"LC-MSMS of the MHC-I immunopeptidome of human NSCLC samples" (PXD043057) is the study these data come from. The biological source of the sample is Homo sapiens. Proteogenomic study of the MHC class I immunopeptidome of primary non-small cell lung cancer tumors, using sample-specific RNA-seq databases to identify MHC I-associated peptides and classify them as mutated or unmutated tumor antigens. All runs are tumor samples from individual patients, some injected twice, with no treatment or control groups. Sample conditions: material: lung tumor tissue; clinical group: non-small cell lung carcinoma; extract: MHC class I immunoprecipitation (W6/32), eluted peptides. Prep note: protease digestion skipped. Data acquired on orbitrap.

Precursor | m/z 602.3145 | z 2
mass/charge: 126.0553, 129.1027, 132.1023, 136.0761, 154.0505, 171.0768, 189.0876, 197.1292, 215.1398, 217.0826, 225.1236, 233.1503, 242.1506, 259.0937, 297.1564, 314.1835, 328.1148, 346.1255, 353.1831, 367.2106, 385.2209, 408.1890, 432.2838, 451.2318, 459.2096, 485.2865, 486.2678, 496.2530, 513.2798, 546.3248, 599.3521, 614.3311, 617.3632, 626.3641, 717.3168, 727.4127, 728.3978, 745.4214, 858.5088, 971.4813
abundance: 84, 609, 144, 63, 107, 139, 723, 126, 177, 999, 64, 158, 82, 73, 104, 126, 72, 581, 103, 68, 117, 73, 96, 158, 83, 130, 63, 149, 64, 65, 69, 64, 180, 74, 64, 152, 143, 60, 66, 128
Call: SEELQANKATL (prob. 99%)
PTMs: none | Monoisotopic mass: 1202.6143 Da | Precursor error: +0.1 ppm | Intensity explained: 65%
Assignments: 132.1023 y1, 189.0876 a2, 215.1398 y2-H2O, 217.0826 b2, 233.1503 y2, 242.1506 int. LQ, 259.0937 int. EE, 314.1835 int. ANK, 328.1148 b3-H2O, 346.1255 b3, 385.2209 int. ANKA, 432.2838 y4, 459.2096 b4, 546.3248 y5, 599.3521 y6-H2O, 617.3632 y6, 727.4127 y7-H2O, 728.3978 y7-NH3, 745.4214 y7, 858.5088 y8, 971.4813 b9